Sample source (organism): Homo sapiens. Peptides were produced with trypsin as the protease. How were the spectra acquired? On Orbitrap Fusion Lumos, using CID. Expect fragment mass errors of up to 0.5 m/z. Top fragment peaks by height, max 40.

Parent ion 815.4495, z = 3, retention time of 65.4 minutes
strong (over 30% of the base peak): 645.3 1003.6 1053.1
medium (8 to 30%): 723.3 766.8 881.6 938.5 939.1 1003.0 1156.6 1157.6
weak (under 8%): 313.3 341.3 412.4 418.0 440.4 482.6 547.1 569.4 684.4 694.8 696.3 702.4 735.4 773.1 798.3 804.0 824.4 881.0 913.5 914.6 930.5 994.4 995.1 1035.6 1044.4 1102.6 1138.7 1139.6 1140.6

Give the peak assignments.
313.3 [a4]; 341.3 [b4]; 440.4 [b5]; 547.1 [y5++]; 569.4 [b6]; 645.3 [y7++]; 684.4 [b7]; 694.8 [y8++]; 702.4 [y15+++]; 723.3 [y9++]; 735.4 [y16+++]; 766.8 [y10++]; 773.1 [y17+++]; 824.4 [y11++]; 881.0 [y12++]; 913.5 [b9]; 914.6 [b9 iso1]; 938.5 [y13++]; 1003.0 [y14++]; 1102.6 [y16++]; 1138.7 [b12-H2O]; 1139.6 [b12-NH3]; 1140.6 [b12-NH3 iso1]; 1156.6 [b12]

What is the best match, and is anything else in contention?
GALVVEDNDSGVPVEETK[TMT6plex]K[TMT6plex] (prob. 99%)

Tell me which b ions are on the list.
b4, b5, b6, b7, b9 and b12.

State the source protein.
Pseudouridylate synthase 7 homolog (PUS7, Q96PZ0), residues 14 to 32.

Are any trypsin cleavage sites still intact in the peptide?
After K18; 1 in total.